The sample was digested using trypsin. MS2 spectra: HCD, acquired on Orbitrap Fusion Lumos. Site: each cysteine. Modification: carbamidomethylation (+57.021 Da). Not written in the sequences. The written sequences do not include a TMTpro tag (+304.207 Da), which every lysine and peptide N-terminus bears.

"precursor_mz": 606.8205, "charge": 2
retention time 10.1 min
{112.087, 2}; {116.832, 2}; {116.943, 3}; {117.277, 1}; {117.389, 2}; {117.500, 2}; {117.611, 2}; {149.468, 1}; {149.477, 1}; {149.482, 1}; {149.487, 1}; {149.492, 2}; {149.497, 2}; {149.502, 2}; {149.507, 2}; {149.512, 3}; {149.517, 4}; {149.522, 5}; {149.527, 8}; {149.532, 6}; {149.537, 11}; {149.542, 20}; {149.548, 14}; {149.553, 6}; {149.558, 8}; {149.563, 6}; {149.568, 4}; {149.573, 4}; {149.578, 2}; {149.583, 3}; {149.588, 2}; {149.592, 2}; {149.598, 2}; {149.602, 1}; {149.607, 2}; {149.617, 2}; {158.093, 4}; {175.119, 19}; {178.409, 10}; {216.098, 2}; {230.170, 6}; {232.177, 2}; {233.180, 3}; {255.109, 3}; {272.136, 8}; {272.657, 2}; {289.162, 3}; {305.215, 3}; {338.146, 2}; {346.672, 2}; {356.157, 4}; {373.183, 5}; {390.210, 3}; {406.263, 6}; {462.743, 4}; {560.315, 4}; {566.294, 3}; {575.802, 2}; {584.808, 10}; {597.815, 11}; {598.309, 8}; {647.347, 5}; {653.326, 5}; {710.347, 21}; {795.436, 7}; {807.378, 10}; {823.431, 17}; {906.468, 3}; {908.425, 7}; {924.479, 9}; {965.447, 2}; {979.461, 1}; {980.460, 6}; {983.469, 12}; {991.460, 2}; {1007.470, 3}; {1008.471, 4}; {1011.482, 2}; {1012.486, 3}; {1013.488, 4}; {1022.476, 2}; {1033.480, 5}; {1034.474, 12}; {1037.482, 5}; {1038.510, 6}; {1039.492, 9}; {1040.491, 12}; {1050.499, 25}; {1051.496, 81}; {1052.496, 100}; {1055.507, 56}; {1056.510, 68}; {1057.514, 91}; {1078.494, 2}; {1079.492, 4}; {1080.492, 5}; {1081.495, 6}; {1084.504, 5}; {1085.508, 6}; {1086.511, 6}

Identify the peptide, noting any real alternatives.
TCSGLTNR - 99%

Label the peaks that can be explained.
y1 at 175.12, y2 at 289.16, y3 at 390.21, y5 at 560.32, y6 at 647.35, y7 at 807.38, b1 at 406.26, b2 at 566.29, b3 at 653.33, b4 at 710.35, b5 at 823.43, b6 at 924.48, y1-NH3 at 158.09, y2-NH3 at 272.14, y3-NH3 at 373.18, b6-H2O at 906.47, a5 at 795.44, p-H2O(2+) at 597.82, p-NH3(2+) at 598.31, imm(R-NH3) at 112.09, cleaved tag at 305.22

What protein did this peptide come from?
Protein disulfide isomerase CRELD2 (CRELD2, Q6UXH1), residues 205 to 212.

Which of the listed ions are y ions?
y1, y2, y3, y5, y6 and y7.